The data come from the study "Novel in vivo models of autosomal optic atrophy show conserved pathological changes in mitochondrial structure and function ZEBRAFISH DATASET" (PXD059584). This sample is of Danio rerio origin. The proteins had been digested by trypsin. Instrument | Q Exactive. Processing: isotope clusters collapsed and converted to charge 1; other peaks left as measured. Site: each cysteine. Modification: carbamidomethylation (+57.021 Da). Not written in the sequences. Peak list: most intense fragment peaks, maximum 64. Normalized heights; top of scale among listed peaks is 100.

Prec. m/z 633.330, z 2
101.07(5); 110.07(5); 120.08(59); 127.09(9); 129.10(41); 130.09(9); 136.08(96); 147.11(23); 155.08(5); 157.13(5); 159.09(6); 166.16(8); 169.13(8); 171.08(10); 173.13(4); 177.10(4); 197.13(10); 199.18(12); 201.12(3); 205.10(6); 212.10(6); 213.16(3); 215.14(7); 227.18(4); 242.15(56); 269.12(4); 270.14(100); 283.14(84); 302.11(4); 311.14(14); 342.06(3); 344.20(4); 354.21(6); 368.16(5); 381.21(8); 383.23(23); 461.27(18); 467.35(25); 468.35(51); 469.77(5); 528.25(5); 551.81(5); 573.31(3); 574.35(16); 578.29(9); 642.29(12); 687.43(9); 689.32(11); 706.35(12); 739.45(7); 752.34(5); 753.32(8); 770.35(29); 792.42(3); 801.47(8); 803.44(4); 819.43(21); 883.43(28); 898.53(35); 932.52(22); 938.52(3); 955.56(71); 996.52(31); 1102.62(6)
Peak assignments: {"immonium Q": 101.07, "immonium F": 120.08, "y1-H2O": 129.10, "y1-NH3": 130.09, "y1": 147.11, "b2": 171.08, "a3": 242.15, "b3": 270.14, "y3": 381.21, "b4": 383.23, "y4": 528.25, "y5-CH4SO": 578.29, "y5": 642.29, "y6-CH4SO": 706.35, "y6-H2O": 752.34, "y6-NH3": 753.32, "y6": 770.35, "y7-CH4SO": 819.43, "y7": 883.43, "y8-CH4SO": 932.52, "y8": 996.52}
Best hit: (+42.01)-AGVLIQNM(+15.99)SFK
Reliability: 0.99
Mods: acetylation on the N-terminus and oxidation on M8
Chemical formula: C56H92N14O17S
Intensity explained: 46%
Backbone bonds with an ion: 8 of 10
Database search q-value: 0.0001
Protein match: Galectin (lgals2a, Q6TGN5)
Residues: 2-12
Taxon: Danio rerio
Neutral mass: 1264.645 Da